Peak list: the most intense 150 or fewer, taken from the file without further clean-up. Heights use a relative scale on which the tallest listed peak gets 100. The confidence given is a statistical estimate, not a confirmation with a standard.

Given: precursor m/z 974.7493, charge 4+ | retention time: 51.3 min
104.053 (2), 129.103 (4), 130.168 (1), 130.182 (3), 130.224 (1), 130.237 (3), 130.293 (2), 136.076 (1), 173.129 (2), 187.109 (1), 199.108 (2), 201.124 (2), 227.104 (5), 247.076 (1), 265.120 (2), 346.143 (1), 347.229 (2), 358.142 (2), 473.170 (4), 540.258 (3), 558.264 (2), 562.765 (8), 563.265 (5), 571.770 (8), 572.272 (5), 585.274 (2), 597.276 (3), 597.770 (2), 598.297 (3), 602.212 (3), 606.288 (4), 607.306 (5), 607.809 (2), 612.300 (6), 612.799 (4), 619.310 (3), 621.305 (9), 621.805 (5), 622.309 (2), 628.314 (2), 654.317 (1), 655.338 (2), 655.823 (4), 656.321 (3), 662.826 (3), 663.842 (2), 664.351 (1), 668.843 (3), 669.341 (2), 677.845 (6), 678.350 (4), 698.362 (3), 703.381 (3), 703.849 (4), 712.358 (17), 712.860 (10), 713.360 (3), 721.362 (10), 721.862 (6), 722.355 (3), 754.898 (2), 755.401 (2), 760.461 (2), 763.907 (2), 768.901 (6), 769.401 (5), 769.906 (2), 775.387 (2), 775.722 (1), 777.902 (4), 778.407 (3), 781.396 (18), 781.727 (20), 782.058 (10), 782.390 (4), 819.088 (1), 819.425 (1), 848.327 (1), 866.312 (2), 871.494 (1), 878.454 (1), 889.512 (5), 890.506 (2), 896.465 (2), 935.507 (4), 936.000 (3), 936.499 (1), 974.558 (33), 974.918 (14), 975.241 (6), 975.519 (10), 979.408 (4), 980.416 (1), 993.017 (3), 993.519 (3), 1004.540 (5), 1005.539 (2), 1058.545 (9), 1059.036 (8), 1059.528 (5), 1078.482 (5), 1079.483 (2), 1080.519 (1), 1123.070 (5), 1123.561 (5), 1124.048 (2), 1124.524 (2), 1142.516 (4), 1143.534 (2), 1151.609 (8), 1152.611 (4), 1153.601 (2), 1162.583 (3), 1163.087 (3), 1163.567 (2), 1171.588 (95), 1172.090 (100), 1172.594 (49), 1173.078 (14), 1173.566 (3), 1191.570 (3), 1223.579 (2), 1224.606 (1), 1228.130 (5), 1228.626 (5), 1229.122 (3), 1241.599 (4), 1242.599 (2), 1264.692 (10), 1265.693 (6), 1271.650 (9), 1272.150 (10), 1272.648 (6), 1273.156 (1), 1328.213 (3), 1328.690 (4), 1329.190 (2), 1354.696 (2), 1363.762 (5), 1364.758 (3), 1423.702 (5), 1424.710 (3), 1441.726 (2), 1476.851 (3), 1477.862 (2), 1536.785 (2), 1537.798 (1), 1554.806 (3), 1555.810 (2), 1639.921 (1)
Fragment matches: 104.053 [immonium M], 129.103 [y1-H2O], 136.076 [immonium Y], 173.129 [internal LS-CO], 199.108 [internal PE-CO], 201.124 [internal LS], 227.104 [internal PE], 247.076 [internal MD], 265.120 [a2], 346.143 [internal MDV], 347.229 [y3], 358.142 [internal PEM], 473.170 [internal PEMD], 540.258 [b4-H2O], 558.264 [b4], 562.765 [b10-H2O++], 563.265 [b10-H2O++ iso1], 571.770 [b10++], 572.272 [b10++ iso1], 585.274 [internal PAGLMD], 602.212 [internal PEMDE], 612.300 [b11-H2O++], 612.799 [b11-H2O++ iso1], 621.305 [b11++], 621.805 [b11++ iso1], 622.309 [b11++ iso2], 668.843 [b12-H2O++], 669.341 [b12-H2O++ iso1], 677.845 [b12++], 678.350 [b12++ iso1], 712.358 [b13-H2O++], 712.860 [b13-H2O++ iso1], 713.360 [b13-H2O++ iso2], 721.362 [b13++], 721.862 [b13++ iso1], 760.461 [y7], 768.901 [b14-H2O++], 769.401 [b14-H2O++ iso1], 769.906 [b14-H2O++ iso2], 777.902 [b14++], 778.407 [b14++ iso1], 781.396 [y20+++], 781.727 [y20+++ iso1], 782.058 [y20+++ iso2], 782.390 [y20+++ iso3], 819.088 [y21+++], 819.425 [y21+++ iso1], 871.494 [y8-H2O], 878.454 [b8-H2O], 889.512 [y8], 896.465 [b8], 935.507 [y16++], 993.017 [y17++], 993.519 [y17++ iso1], 1004.540 [y9], 1005.539 [y9 iso1], 1058.545 [y18++], 1123.070 [y19++], 1124.524 [b10-H2O], 1151.609 [y10], 1152.611 [y10 iso1], 1162.583 [y20-H2O++], 1163.087 [y20-H2O++ iso1], 1171.588 [y20++], 1172.090 [y20++ iso1], 1172.594 [y20++ iso2], 1223.579 [b11-H2O], 1228.130 [y21++], 1228.626 [y21++ iso1], 1229.122 [y21++ iso2], 1241.599 [b11], 1242.599 [b11 iso1], 1264.692 [y11], 1265.693 [y11 iso1], 1271.650 [y22++], 1272.150 [y22++ iso1], 1272.648 [y22++ iso2], 1273.156 [y22++ iso3], 1354.696 [b12], 1363.762 [y12], 1364.758 [y12 iso1], 1423.702 [b13-H2O], 1424.710 [b13-H2O iso1], 1441.726 [b13], 1476.851 [y13], 1477.862 [y13 iso1], 1536.785 [b14-H2O], 1537.798 [b14-H2O iso1], 1554.806 [b14], 1555.810 [b14 iso1], 1639.921 [y14]
Candidate: EYKHPAGLMDVLSIPEMDETYLVLFDESGRISLK, probability 99%
Modified residues: none
Monoisotopic mass: 3894.9424 Da
Mass error: +6.6 ppm
Matched intensity: 74%
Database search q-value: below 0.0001
Protein match: Small ribosomal subunit protein eS4 (rps4e, P62428)
Position in protein: 80-113
Protein's organism: Methanococcus maripaludis
Observed mass: 3894.968 Da

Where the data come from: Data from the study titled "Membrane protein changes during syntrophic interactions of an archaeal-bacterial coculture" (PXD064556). Organisms in this study: Nitratidesulfovibrio vulgaris str. Hildenborough and Methanococcus maripaludis S2. Recorded for this sample: treatment: monoculture; material: whole cells; medium: CCMA medium, anaerobic, 37 °C; time: stationary phase. Digestion of the proteins employed trypsin. Instrument and fragmentation method: Orbitrap Exploris 480, HCD.